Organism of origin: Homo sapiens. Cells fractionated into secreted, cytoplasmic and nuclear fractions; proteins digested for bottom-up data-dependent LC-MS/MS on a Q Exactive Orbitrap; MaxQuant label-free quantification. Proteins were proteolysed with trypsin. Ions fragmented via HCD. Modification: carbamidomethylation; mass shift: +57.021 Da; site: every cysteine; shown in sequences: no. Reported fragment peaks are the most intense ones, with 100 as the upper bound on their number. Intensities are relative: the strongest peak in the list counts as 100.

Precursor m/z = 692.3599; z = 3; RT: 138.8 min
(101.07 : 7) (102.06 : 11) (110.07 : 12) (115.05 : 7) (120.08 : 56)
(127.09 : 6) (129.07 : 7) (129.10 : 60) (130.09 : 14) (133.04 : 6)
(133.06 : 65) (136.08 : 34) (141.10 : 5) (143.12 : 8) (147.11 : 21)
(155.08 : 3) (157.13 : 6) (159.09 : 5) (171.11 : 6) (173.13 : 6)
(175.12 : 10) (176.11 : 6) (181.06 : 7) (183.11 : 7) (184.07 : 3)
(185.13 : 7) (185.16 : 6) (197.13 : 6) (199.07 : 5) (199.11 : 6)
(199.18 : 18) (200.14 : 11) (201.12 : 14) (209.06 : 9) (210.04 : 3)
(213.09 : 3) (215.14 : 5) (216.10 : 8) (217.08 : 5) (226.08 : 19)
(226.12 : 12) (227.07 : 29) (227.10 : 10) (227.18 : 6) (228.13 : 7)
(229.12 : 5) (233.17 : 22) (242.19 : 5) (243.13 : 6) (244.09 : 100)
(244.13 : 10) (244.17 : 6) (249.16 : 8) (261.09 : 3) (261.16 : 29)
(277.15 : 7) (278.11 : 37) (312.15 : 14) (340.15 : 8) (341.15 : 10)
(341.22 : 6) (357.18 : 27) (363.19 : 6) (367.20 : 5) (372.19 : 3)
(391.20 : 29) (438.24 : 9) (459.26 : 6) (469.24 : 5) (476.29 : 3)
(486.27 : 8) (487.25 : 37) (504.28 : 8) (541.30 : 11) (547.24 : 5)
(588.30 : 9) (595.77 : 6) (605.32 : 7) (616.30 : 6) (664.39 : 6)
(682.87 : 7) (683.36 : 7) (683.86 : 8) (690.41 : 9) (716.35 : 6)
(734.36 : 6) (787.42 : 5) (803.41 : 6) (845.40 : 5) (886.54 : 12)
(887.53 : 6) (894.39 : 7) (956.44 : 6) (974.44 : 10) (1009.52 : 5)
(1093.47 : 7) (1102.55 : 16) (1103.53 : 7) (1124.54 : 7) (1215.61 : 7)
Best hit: DQLIYNLLKEEQTPQ[Deamidated]NK
Est. probability: 0.90
Lower-ranked matches: DQLIYNLLKEEQTPQN[Deamidated]K (0.05)
The fragments leave the site open.
Molecular formula: C91H147N23O32; Calculated monoisotopic mass: 2074.0583 Da; Precursor error: -0.2 ppm; Matched intensity: 46%; Bonds covered: 12 of 16; From protein: L-lactate dehydrogenase A chain (LDHA, P00338); Species: Homo sapiens; Neutral mass: 2074.058 Da; Order taken from the database: D1-Q2, Y5-L7, P14-Q15
Fragment matches for the first candidate: 147.11 [y1+] | 261.16 [y2+] | 487.25 [y4+] | 244.13 [y4++] | 588.30 [y5+] | 716.35 [y6+] | 845.40 [y7+] | 974.44 [y8+] | 1102.55 [y9+] | 1215.61 [y10+] | 803.41 [y13++] | 244.09 [b2+] | 357.18 [b3+] | 129.10 [y1-H2O+] | 130.09 [y1-NH3+] | 372.19 [y3-H2O+] | 469.24 [y4-H2O+] | 956.44 [y8-H2O+] | 226.08 [b2-H2O+] | 227.07 [b2-NH3+] | 340.15 [b3-NH3+] | 616.30 [b5-NH3+] | 216.10 [a2+] | 341.15 [int(PQ[Deamidated]N)] | 341.22 [int(NLL)] | 391.20 [int(IYN)] | 504.28 [int(LIYN)] | 101.07 [Imm-Q] | 102.06 [Imm-E] | 136.08 [Imm-Y]